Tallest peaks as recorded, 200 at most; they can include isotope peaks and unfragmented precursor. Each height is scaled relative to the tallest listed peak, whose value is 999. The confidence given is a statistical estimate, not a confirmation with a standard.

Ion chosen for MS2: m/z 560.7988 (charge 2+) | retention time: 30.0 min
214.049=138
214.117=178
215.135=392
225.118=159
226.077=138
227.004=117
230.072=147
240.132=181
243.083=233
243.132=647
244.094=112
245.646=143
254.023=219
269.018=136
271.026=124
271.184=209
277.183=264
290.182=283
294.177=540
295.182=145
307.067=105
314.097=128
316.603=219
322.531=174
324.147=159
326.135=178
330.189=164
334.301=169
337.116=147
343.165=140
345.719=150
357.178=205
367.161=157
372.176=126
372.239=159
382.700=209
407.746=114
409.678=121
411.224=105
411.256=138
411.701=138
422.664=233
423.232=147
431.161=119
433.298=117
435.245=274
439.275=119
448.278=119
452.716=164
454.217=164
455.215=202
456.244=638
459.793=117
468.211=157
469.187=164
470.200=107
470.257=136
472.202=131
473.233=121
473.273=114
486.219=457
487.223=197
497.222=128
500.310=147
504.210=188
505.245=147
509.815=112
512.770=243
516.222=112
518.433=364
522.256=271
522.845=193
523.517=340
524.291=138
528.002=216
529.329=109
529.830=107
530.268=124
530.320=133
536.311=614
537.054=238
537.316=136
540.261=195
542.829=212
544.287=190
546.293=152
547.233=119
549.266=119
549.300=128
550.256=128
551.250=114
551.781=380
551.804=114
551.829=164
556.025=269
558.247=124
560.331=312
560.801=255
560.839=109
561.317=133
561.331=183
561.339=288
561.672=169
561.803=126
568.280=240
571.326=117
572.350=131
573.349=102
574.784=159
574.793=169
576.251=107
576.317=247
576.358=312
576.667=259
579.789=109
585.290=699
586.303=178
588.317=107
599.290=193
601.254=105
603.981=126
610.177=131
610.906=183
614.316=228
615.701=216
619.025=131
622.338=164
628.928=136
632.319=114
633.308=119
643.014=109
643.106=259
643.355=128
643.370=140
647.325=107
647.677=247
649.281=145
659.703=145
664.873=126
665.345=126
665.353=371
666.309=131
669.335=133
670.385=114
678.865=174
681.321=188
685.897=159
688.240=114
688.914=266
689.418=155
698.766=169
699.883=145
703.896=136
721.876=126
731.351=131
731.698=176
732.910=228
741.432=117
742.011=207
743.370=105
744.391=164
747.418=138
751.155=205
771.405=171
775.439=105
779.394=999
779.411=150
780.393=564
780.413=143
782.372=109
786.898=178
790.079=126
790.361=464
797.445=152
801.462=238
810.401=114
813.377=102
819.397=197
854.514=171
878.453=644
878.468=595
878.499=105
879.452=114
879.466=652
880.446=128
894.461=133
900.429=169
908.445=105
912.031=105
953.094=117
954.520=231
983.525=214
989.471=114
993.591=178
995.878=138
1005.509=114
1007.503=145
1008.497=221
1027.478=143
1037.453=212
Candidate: LEVNELEKF (99%)
Calculated mass: 1119.5812 Da; Protein match: Lumican (Lum, P51885); Protein positions: 281-289; Species: Mus musculus; Observed mass: 1119.583 Da; Order taken from the database: K8-F9
Interpreted peaks:
ion	m/z
y6	779.394
b5	585.290
y7+i	879.466
b2	243.132
b4	456.244
y4	536.311
y7	878.468
y6+i	780.393
y2	294.177
int(NELE)	486.219
a2	215.135
y5	665.353
parent²⁺	560.801
int(NEL)	357.178
int(NELE)+i	487.223
y3	423.232
y2+i	295.182
y8	1007.503
y4+i	537.316
int(EVNE)	472.202
int(ELE)	372.176
parent-H2O²⁺	551.804
b7-NH3	810.401

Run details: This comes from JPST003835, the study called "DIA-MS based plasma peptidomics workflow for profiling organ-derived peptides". Source organism: Mus musculus. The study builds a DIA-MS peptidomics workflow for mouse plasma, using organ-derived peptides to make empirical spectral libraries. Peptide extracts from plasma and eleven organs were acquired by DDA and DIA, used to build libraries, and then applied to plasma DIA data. Recorded for this sample: material: muscle; extract: endogenous peptide extract. A protease was not used on the sample before the peptides were measured. Mass spectrometer: timsTOF HT.